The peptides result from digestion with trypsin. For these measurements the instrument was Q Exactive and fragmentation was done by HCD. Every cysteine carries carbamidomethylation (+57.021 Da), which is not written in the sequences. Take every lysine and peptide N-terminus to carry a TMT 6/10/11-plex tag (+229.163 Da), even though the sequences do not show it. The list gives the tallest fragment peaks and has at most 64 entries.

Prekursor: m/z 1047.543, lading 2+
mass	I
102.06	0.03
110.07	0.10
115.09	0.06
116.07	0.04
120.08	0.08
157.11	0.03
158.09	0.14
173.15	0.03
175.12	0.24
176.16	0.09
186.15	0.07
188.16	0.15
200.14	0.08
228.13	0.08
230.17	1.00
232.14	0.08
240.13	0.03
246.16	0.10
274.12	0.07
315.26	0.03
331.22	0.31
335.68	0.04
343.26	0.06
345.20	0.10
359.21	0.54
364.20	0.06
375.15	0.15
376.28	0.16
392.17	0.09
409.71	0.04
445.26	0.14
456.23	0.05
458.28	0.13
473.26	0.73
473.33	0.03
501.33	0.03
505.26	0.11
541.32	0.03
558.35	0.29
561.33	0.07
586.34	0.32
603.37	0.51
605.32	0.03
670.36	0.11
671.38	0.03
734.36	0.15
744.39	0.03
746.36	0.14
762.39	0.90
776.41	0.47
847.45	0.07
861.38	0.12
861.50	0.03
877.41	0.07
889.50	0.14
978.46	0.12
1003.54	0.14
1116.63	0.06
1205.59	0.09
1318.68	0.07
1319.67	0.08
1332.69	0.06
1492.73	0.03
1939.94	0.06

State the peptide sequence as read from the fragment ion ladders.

A neutral mass of 2093.071 Da follows from the precursor at m/z 1047.543 with charge 2+.

y ions, from the C-terminus, starting at water plus a proton (19.018):
y1 175.12: +156.10 = R
y2 232.14: +57.02 = G
y3 392.17: +160.03 = C(+57.02)
y4 505.26: +113.09 = L/I
y ion 762.39: +257.13 = a gap that could be A + W, or R + T
y ion 877.41: +115.02 = D
y ion 978.46: +101.05 = T
y ion 1205.59: +227.13 = a gap that could be A + R, or L/I + N, or Q + V
y ion 1318.68: +113.09 = L/I
From the final y ion to the whole peptide (MH+): 775.40 = a gap that this step does not resolve

Starting from a proton (1.007), the b series reads from the N-terminus:
b1 359.21: +358.20 = E with the terminal +229.16
b2 473.26: +114.05 = N
b3 586.34: +113.08 = L/I
b4 776.41: +190.07 = W(+3.99)
b5 889.50: +113.09 = L/I
b6 1003.54: +114.04 = N
b7 1116.63: +113.09 = L/I
b9 1332.69: +216.06 = a gap that could be D + T, or E + S

Combined: ENLW[Trp->Kynurenin]LNLTD[gap 257.13]LCGR. These steps give only the mass of each gap. L is written for L/I.

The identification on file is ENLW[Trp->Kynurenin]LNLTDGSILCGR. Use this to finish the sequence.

- GSI: calculated 257.138, observed 257.13
The peptide's calculated mass is 2093.078 Da.

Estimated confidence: high, 90%
Explained peaks: immonium E = 102.06 | y1-H2O = 157.11 | y1-NH3 = 158.09 | y1 = 175.12 | internal-NL-CO = 200.14 | internal-NL = 228.13 | cleaved tag = 230.17 | y2 = 232.14 | internal-LC = 274.12 | a1 = 331.22 | b1 = 359.21 | y3-NH3 = 375.15 | y3 = 392.17 | a2 = 445.26 | b2-NH3 = 456.23 | b2 = 473.26 | y4 = 505.26 | a3 = 558.35 | b3 = 586.34 | y7-H2O = 744.39 | y13-NH3²⁺ = 746.36 | y7 = 762.39 | b4 = 776.41 | a5 = 861.50 | y8 = 877.41 | b5 = 889.50 | y9 = 978.46 | b6 = 1003.54 | b7 = 1116.63 | y11 = 1205.59 | y12 = 1318.68 | y12 iso1 = 1319.67 | b9 = 1332.69